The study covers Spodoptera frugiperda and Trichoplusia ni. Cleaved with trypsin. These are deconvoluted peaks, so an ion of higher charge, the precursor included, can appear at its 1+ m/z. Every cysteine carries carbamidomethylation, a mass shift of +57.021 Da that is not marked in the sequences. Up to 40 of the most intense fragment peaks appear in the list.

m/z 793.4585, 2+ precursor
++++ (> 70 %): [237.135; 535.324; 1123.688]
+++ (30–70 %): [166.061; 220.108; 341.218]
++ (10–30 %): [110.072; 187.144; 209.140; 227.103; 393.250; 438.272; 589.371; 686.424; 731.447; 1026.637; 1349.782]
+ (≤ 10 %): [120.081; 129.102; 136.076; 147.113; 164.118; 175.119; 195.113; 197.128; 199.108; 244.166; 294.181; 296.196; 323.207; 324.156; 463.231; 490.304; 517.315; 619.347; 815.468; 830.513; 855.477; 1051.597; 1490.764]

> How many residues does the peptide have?
Residues: 15.

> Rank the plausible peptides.
VHPEPPVVPVPPPPK
Confidence: 99%
Also possible: none close

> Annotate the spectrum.
147.113 = y1, 244.166 = y2, 341.218 = y3, 438.272 = y4, 535.324 = y5, 731.447 = y7, 830.513 = y8, 1026.637 = y10, 1123.688 = y11, 1349.782 = y13, 237.135 = b2, 463.231 = b4, 855.477 = b8, 1051.597 = b10, 129.102 = y1-H2O, 323.207 = y3-H2O, 209.140 = a2, 195.113 = int. PP, 197.128 = int. PV, 199.108 = int. PE-CO, 227.103 = int. PE, 294.181 = int. PPV, 296.196 = int. PVV, 324.156 = int. PEP, 393.250 = int. PPVV, 490.304 = int. PPVVP, 589.371 = int. PPVVPV, 619.347 = int. PEPPVV, 110.072 = Imm-H

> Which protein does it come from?
La-related protein 1 isoform X1 (LOC118281112, A0A9R0E1W7, Spodoptera frugiperda), residues 157 to 171.

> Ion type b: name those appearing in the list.
b2, b4, b8 and b10.

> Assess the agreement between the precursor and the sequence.
A theoretical m/z of 793.4587 puts the error at -0.2 ppm.

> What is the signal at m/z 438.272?
m/z 438.272, ion y4, the last 4 residues (PPPK), charge 1+.